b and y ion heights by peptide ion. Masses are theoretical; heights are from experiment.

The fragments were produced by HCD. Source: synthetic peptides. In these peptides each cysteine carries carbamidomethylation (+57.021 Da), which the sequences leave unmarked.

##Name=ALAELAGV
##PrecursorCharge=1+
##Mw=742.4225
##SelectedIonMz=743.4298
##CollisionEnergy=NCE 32
385.208;999 <b4>
498.292;519 <b5>
569.329;370 <b6>
256.166;300 <b3>
185.128;270 <b2>
359.229;140 <y4>
626.351;120 <b7>
175.108;90 <y2>
246.145;90 <y3>
488.271;60 <y5>
559.309;50 <y6>
118.086;20 <y1>
//

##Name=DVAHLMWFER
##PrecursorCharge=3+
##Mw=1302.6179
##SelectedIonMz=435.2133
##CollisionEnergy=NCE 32
881.434;999 <y6>
451.230;849 <y3>
637.309;669 <y4>
768.350;659 <y5>
175.119;539 <y1>
536.283;370 <b5>
423.199;360 <b4>
304.162;340 <y2>
509.750;300 <y7^2>
545.269;160 <y8^2>
667.323;130 <b6>
215.103;120 <b2>
226.119;60 <y3^2>
853.403;20 <b7>
1018.493;20 <y7>
//

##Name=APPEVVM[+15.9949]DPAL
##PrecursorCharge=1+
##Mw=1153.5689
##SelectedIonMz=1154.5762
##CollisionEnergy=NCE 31
593.329;999 <b6>
855.392;939 <b8>
494.261;909 <b5>
300.192;539 <y3>
395.193;430 <b4>
169.097;420 <b2>
740.365;380 <b7>
1083.539;320 <y10>
415.219;200 <y4>
986.486;180 <y9>
562.254;160 <y5>
661.323;140 <y6>
1023.482;130 <b10>
266.150;70 <b3>
952.444;60 <b9>
203.139;50 <y2>
//

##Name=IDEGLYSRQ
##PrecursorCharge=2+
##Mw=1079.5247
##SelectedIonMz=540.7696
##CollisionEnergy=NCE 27
147.076;999 <y1>
553.273;769 <y4>
967.448;749 <y8>
852.421;709 <y7>
723.378;609 <y6>
229.118;519 <b2>
934.463;420 <b8>
390.210;320 <y3>
666.357;200 <y5>
415.182;160 <b4>
358.161;100 <b3>
//

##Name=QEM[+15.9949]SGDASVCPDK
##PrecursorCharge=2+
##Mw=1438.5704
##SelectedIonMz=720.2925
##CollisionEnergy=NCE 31
359.193;999 <y3>
519.223;549 <y4>
1035.441;430 <y10>
776.361;310 <y7>
948.409;310 <y9>
705.324;260 <y6>
891.388;160 <y8>
258.108;150 <b2>
1182.477;150 <y11>
147.113;110 <y1>
618.292;110 <y5>
262.140;80 <y2>
405.144;60 <b3>
591.742;40 <y11^2>
//

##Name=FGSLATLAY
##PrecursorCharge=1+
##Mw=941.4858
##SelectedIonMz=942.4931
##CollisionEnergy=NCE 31
292.129;999 <b3>
253.118;491 <y2>
476.250;474 <b5>
405.213;372 <b4>
577.298;322 <b6>
205.097;254 <b2>
182.081;237 <y1>
690.382;220 <b7>
761.419;102 <b8>
467.250;85 <y4>
366.202;68 <y3>
538.287;51 <y5>
//

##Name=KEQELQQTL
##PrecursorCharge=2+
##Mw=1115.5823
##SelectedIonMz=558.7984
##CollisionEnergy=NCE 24
884.447;999 <b7>
233.150;799 <y2>
493.251;799 <b8^2>
756.389;699 <b6>
628.330;500 <b5>
985.495;300 <b8>
132.102;200 <y1>
361.208;200 <y3>
378.698;100 <b6^2>
489.267;100 <y4>
515.246;100 <b4>
//

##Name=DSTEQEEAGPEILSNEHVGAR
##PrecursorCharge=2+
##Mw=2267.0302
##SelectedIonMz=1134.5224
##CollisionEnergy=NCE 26
1378.707;999 <y13>
303.178;569 <y3>
1321.686;539 <y12>
1449.745;480 <y14>
869.422;470 <y8>
982.506;460 <y9>
402.246;240 <y4>
1578.787;240 <y15>
819.300;230 <b7>
539.305;210 <y5>
890.337;210 <b8>
690.258;190 <b6>
175.119;170 <y1>
947.359;170 <b9>
1077.009;170 <y20^2>
782.390;140 <y7>
1095.591;140 <y10>
561.215;120 <b5>
668.347;110 <y6>
918.448;110 <y17^2>
1965.867;100 <b18>
433.157;90 <b4>
854.418;90 <y16^2>
1707.830;90 <y16>
1866.799;70 <b17>
246.156;60 <y2>
725.376;60 <y14^2>
1033.493;60 <y19^2>
1286.538;60 <b12>
789.897;50 <y15^2>
982.969;50 <y18^2>
1399.622;40 <b13>
//

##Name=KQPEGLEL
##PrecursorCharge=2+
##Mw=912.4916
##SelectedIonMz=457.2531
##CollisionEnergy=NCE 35
132.102;999 <y1>
540.278;390 <b5>
653.362;360 <b6>
782.404;250 <b7>
257.161;130 <b2>
657.345;80 <y6>
261.145;60 <y2>
483.256;50 <b4>
270.642;10 <b5^2>
//

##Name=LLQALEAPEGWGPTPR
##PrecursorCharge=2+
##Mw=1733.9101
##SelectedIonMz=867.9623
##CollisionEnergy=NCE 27
996.490;999 <y9>
1067.527;490 <y10>
1196.569;470 <y11>
426.271;430 <b4>
355.234;330 <b3>
527.294;220 <y5>
1309.654;200 <y12>
1380.691;170 <y13>
539.355;150 <b5>
668.398;130 <b6>
739.435;130 <b7>
227.175;120 <b2>
770.394;90 <y7>
272.172;80 <y2>
754.878;60 <y14^2>
470.272;50 <y4>
498.749;40 <y9^2>
713.373;30 <y6>
1508.749;30 <y14>
534.267;20 <y10^2>
899.437;20 <y8>
1208.631;20 <b11>
//

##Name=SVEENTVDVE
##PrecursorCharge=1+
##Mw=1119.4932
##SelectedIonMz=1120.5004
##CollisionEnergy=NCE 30
660.284;999 <b6>
316.150;807 <b3>
187.108;743 <b2>
445.193;551 <b4>
559.236;487 <b5>
874.379;346 <b8>
759.352;218 <b7>
247.129;179 <y2>
//

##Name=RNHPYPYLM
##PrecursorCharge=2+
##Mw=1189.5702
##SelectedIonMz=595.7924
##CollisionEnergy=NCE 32
668.326;999 <b5>
334.667;529 <b5^2>
464.725;500 <b7^2>
928.442;340 <b7>
408.210;290 <b3>
523.258;220 <y4>
383.193;200 <b6^2>
263.142;130 <y2>
150.058;90 <y1>
521.267;80 <b8^2>
1041.526;60 <b8>
505.263;30 <b4>
253.135;20 <b4^2>
271.151;20 <b2>
426.206;20 <y3>
686.322;20 <y5>
765.379;20 <b6>
783.375;20 <y6>
//